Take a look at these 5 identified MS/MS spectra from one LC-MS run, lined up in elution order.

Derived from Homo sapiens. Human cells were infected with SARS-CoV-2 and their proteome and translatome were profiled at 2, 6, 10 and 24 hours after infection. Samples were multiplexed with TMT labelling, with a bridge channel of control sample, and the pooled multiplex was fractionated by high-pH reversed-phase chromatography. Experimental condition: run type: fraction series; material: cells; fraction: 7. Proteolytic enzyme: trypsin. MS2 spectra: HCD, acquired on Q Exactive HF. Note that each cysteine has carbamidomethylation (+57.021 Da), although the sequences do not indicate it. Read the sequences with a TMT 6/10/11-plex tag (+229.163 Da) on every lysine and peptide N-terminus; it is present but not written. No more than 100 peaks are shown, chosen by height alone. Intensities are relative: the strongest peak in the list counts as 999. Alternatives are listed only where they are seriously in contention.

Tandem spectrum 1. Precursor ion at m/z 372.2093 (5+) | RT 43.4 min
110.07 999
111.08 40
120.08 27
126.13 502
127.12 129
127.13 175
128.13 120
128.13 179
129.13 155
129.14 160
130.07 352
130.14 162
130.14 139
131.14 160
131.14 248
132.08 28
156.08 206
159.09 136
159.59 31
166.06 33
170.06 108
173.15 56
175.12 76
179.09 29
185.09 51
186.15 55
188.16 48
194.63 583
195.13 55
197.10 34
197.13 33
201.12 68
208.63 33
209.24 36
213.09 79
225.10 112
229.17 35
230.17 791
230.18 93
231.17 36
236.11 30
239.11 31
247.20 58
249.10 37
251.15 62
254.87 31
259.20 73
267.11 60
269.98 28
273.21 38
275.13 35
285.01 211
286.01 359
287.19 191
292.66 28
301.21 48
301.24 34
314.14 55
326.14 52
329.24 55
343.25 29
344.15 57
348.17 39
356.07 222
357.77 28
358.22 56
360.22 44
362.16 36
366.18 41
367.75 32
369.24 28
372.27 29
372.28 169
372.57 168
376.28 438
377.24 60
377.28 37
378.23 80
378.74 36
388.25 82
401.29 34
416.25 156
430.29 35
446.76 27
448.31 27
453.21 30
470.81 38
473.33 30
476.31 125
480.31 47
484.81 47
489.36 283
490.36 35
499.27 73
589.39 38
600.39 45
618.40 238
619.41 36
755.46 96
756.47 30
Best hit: WPDLHSHHELK (99%)
Mods: only the fixed ones | Chemical formula: C80[13C]8H131N21[15N]2O21 | Calculated monoisotopic mass: 1856.0099 Da | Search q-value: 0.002 | Organism: Homo sapiens | Measured neutral mass: 1856.010 Da
Interpreted peaks:
m/z 376.28: y_1 +K
m/z 489.36: y_2 +L
m/z 618.40: y_3 +E
m/z 755.46: y_4 +H
m/z 378.23: y_4++
m/z 446.76: y_5++ +H
m/z 416.25: b_1 +W
m/z 600.39: y_3-H2O
m/z 388.25: a_1
m/z 344.15: int(HSH-H2O)
m/z 362.16: int(HSH)
m/z 366.18: int(DLH)
m/z 453.21: int(DLHS)
m/z 110.07: immonium H
m/z 159.09: immonium W
m/z 230.17: tag ion
m/z 126.13: tag reporter
m/z 127.12: tag reporter
m/z 127.13: tag reporter
m/z 128.13: tag reporter
m/z 128.13: tag reporter
m/z 129.13: tag reporter
m/z 129.14: tag reporter
m/z 130.14: tag reporter
m/z 130.14: tag reporter
m/z 131.14: tag reporter
m/z 131.14: tag reporter
m/z 111.08: immonium H isotope
m/z 231.17: tag ion isotope
m/z 377.28: y_1 isotope
m/z 378.74: y_4++ isotope
m/z 490.36: y_2 isotope
m/z 619.41: y_3 isotope
m/z 756.47: y_4 isotope

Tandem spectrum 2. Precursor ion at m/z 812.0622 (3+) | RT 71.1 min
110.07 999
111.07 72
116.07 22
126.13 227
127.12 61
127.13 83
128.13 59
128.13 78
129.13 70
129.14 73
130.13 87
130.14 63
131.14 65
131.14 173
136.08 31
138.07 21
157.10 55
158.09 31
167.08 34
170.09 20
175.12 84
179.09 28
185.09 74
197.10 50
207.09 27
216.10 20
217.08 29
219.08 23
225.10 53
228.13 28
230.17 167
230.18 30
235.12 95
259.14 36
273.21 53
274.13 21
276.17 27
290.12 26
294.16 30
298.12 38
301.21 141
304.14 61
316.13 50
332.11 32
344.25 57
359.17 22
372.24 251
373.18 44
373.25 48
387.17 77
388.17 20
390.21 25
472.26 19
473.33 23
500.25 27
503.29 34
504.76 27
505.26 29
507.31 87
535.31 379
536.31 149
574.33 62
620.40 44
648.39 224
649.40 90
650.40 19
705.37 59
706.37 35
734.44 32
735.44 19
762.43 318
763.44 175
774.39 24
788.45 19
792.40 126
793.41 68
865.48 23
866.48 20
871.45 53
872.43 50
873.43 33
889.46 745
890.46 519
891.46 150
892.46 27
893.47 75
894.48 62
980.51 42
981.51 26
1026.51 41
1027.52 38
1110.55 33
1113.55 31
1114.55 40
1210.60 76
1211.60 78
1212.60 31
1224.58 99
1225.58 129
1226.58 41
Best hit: AAYLNMSEDPSHPSMALNTR (99%)
Mods: only the fixed ones | Chemical formula: C100[13C]4H165N28[15N]O34S2 | Calculated monoisotopic mass: 2433.1620 Da | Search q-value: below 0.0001 | Organism: Homo sapiens | Measured neutral mass: 2433.165 Da
Interpreted peaks:
m/z 175.12: y_1 +R
m/z 276.17: y_2 +T
m/z 390.21: y_3 +N
m/z 503.29: y_4 +L
m/z 574.33: y_5 +A
m/z 705.37: y_6 +M
m/z 792.40: y_7 +S
m/z 889.46: y_8 +P
m/z 1026.51: y_9 +H
m/z 1113.55: y_10 +S
m/z 1210.60: y_11 +P
m/z 301.21: b_1 +A
m/z 372.24: b_2 +A
m/z 535.31: b_3 +Y
m/z 648.39: b_4 +L
m/z 762.43: b_5 +N
m/z 893.47: b_6 +M
m/z 980.51: b_7 +S
m/z 1224.58: b_9 +ED
m/z 158.09: y_1-NH3
m/z 259.14: y_2-NH3
m/z 373.18: y_3-NH3
m/z 774.39: y_7-H2O
m/z 871.45: y_8-H2O
m/z 872.43: y_8-NH3
m/z 504.76: y_9-H2O++
m/z 273.21: a_1
m/z 344.25: a_2
m/z 507.31: a_3
m/z 620.40: a_4
m/z 734.44: a_5
m/z 865.48: a_6
m/z 157.10: int(PS-CO)
m/z 167.08: int(PS-H2O)
m/z 185.09: int(PS)
m/z 197.10: int(SH-CO)
m/z 207.09: int(SH-H2O)
m/z 216.10: int(NT)
m/z 217.08: int(SE)
m/z 219.08: int(MS)
m/z 225.10: int(SH)
m/z 228.13: int(LN)
m/z 235.12: int(HP)
m/z 290.12: int(SMA)
m/z 298.12: int(PSM-H2O)
m/z 316.13: int(PSM)
m/z 332.11: int(SED)
m/z 359.17: int(LNM)
m/z 387.17: int(PSMA)
m/z 500.25: int(PSMAL)
m/z 110.07: immonium H
m/z 136.08: immonium Y
m/z 230.17: tag ion
m/z 126.13: tag reporter
m/z 127.12: tag reporter
m/z 127.13: tag reporter
m/z 128.13: tag reporter
m/z 128.13: tag reporter
m/z 129.13: tag reporter
m/z 129.14: tag reporter
m/z 130.13: tag reporter
m/z 130.14: tag reporter
m/z 131.14: tag reporter
m/z 131.14: tag reporter
m/z 111.07: immonium H isotope
m/z 373.25: b_2 isotope
m/z 388.17: int(PSMA) isotope
m/z 505.26: y_9-H2O++ isotope
m/z 536.31: b_3 isotope
m/z 649.40: b_4 isotope
m/z 650.40: b_4 2nd isotope
m/z 706.37: y_6 isotope
m/z 735.44: a_5 isotope
m/z 763.44: b_5 isotope
m/z 793.41: y_7 isotope
m/z 866.48: a_6 isotope
m/z 873.43: y_8-NH3 isotope
m/z 890.46: y_8 isotope
m/z 891.46: y_8 2nd isotope
m/z 892.46: y_8 3rd isotope
m/z 894.48: b_6 isotope
m/z 981.51: b_7 isotope
m/z 1027.52: y_9 isotope
m/z 1114.55: y_10 isotope
m/z 1211.60: y_11 isotope
m/z 1212.60: y_11 2nd isotope
m/z 1225.58: b_9 isotope
m/z 1226.58: b_9 2nd isotope

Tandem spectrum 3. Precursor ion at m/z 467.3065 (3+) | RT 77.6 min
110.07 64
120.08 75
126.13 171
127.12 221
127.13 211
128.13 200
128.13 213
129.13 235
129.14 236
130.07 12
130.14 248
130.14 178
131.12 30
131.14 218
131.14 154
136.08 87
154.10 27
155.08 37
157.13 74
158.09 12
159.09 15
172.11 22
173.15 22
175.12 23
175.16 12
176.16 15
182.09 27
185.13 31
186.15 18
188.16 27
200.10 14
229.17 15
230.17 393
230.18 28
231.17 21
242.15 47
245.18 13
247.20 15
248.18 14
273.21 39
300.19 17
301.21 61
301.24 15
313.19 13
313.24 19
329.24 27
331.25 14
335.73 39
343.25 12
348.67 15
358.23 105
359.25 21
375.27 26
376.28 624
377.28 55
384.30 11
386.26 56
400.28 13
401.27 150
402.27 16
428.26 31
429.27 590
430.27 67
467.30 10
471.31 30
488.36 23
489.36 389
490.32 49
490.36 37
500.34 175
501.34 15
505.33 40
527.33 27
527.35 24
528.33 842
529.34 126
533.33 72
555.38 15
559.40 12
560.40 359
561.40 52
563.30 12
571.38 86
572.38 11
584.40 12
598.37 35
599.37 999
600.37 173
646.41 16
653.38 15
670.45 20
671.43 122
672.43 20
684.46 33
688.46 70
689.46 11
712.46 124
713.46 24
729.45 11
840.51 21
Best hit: AGAVALQALK (99%)
Mods: only the fixed ones | Chemical formula: C58[13C]8H116N14[15N]2O16 | Calculated monoisotopic mass: 1398.8964 Da | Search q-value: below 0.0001 | Organism: Homo sapiens | Measured neutral mass: 1398.898 Da
Interpreted peaks:
m/z 376.28: y_1 +K
m/z 489.36: y_2 +L
m/z 245.18: y_2++
m/z 560.40: y_3 +A
m/z 688.46: y_4 +Q
m/z 401.27: y_5++ +L
m/z 301.21: b_1 +A
m/z 358.23: b_2 +G
m/z 429.27: b_3 +A
m/z 528.33: b_4 +V
m/z 599.37: b_5 +A
m/z 712.46: b_6 +L
m/z 840.51: b_7 +Q
m/z 359.25: y_1-NH3
m/z 670.45: y_4-H2O
m/z 671.43: y_4-NH3
m/z 273.21: a_1
m/z 500.34: a_4
m/z 571.38: a_5
m/z 684.46: a_6
m/z 157.13: int(AL-CO)
m/z 172.11: int(QA-CO)
m/z 185.13: int(AL)
m/z 200.10: int(QA)
m/z 242.15: int(LQ)
m/z 313.19: int(ALQ)
m/z 230.17: tag ion
m/z 126.13: tag reporter
m/z 127.12: tag reporter
m/z 127.13: tag reporter
m/z 128.13: tag reporter
m/z 128.13: tag reporter
m/z 129.13: tag reporter
m/z 129.14: tag reporter
m/z 130.14: tag reporter
m/z 130.14: tag reporter
m/z 131.14: tag reporter
m/z 131.14: tag reporter
m/z 231.17: tag ion isotope
m/z 377.28: y_1 isotope
m/z 430.27: b_3 isotope
m/z 490.36: y_2 isotope
m/z 501.34: a_4 isotope
m/z 529.34: b_4 isotope
m/z 561.40: y_3 isotope
m/z 572.38: a_5 isotope
m/z 600.37: b_5 isotope
m/z 672.43: y_4-NH3 isotope
m/z 689.46: y_4 isotope
m/z 713.46: b_6 isotope

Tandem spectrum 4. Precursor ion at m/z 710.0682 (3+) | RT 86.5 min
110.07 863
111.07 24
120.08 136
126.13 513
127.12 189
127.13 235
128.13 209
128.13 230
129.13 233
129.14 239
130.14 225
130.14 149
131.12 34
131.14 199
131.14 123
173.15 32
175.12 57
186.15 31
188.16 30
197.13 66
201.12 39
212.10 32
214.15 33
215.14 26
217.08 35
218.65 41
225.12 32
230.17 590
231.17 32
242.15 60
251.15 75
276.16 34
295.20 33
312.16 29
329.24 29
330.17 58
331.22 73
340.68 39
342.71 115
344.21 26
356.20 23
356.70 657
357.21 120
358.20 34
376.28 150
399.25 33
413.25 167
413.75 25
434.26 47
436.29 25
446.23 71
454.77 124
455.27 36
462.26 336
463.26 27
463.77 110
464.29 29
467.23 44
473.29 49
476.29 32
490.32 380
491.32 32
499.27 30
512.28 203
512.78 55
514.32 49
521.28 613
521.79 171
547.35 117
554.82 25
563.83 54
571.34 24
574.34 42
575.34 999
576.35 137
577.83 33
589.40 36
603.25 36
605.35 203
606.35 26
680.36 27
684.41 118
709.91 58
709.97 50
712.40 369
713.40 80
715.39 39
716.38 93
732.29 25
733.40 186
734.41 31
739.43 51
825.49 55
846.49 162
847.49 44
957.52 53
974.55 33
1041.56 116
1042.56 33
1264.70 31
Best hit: TMLHLTDIQLQDNK (99%)
Mods: only the fixed ones | Chemical formula: C87[13C]8H160N22[15N]2O28S | Calculated monoisotopic mass: 2127.1764 Da | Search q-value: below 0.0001 | Organism: Homo sapiens | Measured neutral mass: 2127.183 Da
Interpreted peaks:
m/z 376.28: y_1 +K
m/z 490.32: y_2 +N
m/z 605.35: y_3 +D
m/z 733.40: y_4 +Q
m/z 846.49: y_5 +L
m/z 974.55: y_6 +Q
m/z 331.22: b_1 +T
m/z 462.26: b_2 +M
m/z 575.34: b_3 +L
m/z 712.40: b_4 +H
m/z 356.70: b_4++
m/z 825.49: b_5 +L
m/z 413.25: b_5++
m/z 463.77: b_6++ +T
m/z 1041.56: b_7 +D
m/z 521.28: b_7++
m/z 577.83: b_8++ +I
m/z 473.29: y_2-NH3
m/z 715.39: y_4-H2O
m/z 716.38: y_4-NH3
m/z 358.20: y_4-H2O++
m/z 957.52: y_6-NH3
m/z 454.77: b_6-H2O++
m/z 512.28: b_7-H2O++
m/z 1264.70: b_9-H2O
m/z 434.26: a_2
m/z 547.35: a_3
m/z 684.41: a_4
m/z 197.13: int(LT-H2O)
m/z 214.15: int(IQ-CO)
m/z 215.14: int(LT)
m/z 217.08: int(TD)
m/z 242.15: int(IQ)
m/z 251.15: int(LH)
m/z 312.16: int(LTD-H2O)
m/z 330.17: int(LTD)
m/z 467.23: int(HLTD)
m/z 110.07: immonium H
m/z 230.17: tag ion
m/z 126.13: tag reporter
m/z 127.12: tag reporter
m/z 127.13: tag reporter
m/z 128.13: tag reporter
m/z 128.13: tag reporter
m/z 129.13: tag reporter
m/z 129.14: tag reporter
m/z 130.14: tag reporter
m/z 130.14: tag reporter
m/z 131.14: tag reporter
m/z 131.14: tag reporter
m/z 111.07: immonium H isotope
m/z 231.17: tag ion isotope
m/z 357.21: b_4++ isotope
m/z 413.75: b_5++ isotope
m/z 455.27: b_6-H2O++ isotope
m/z 463.26: b_2 isotope
m/z 491.32: y_2 isotope
m/z 512.78: b_7-H2O++ isotope
m/z 521.79: b_7++ isotope
m/z 576.35: b_3 isotope
m/z 606.35: y_3 isotope
m/z 713.40: b_4 isotope
m/z 734.41: y_4 isotope
m/z 847.49: y_5 isotope
m/z 1042.56: b_7 isotope

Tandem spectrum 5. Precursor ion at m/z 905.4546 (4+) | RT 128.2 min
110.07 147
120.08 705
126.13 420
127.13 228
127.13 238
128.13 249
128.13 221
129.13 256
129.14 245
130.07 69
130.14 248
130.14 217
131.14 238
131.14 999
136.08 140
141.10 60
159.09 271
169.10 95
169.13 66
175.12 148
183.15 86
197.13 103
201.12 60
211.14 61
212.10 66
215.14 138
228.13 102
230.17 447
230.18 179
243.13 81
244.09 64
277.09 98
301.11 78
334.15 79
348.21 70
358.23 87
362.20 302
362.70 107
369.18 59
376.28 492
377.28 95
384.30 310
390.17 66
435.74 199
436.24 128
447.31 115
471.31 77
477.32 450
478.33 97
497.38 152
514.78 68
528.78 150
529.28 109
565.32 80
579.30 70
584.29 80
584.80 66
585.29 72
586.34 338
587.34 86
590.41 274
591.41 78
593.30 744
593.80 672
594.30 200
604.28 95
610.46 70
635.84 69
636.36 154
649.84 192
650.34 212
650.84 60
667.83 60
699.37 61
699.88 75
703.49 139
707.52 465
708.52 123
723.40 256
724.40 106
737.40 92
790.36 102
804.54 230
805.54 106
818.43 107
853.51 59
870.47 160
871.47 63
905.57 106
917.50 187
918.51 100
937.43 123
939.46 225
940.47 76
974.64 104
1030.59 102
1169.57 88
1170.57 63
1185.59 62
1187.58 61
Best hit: ATYATSDFTLLELNNAANPAFNLFWAGWDR (90%)
Mods: only the fixed ones | Chemical formula: C165[13C]4H241N40[15N]O48 | Calculated monoisotopic mass: 3617.7782 Da | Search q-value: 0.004 | Organism: Achromobacter lyticus | Measured neutral mass: 3617.789 Da
Interpreted peaks:
m/z 175.12: y_1 +R
m/z 604.28: y_5
m/z 790.36: y_6 +W
m/z 937.43: y_7 +F
m/z 565.32: b_3 +ATY
m/z 636.36: b_4 +A
m/z 737.40: b_5 +T
m/z 939.46: b_7 +SD
m/z 1187.58: b_9 +FT
m/z 1169.57: b_9-H2O
m/z 120.08: immonium F
m/z 136.08: immonium Y
m/z 159.09: immonium W
m/z 230.17: tag ion
m/z 126.13: tag reporter
m/z 127.13: tag reporter
m/z 127.13: tag reporter
m/z 128.13: tag reporter
m/z 128.13: tag reporter
m/z 129.13: tag reporter
m/z 129.14: tag reporter
m/z 130.14: tag reporter
m/z 130.14: tag reporter
m/z 131.14: tag reporter
m/z 131.14: tag reporter
m/z 940.47: b_7 isotope
m/z 1170.57: b_9-H2O isotope
Probable co-eluting peptide: QLNHFWEIVVQDGITLITK (3+), giving y_1 376.28, b_2 471.31, y_2 477.32, y_3 590.41, y_4 703.49, y_5 804.54, y_7 974.64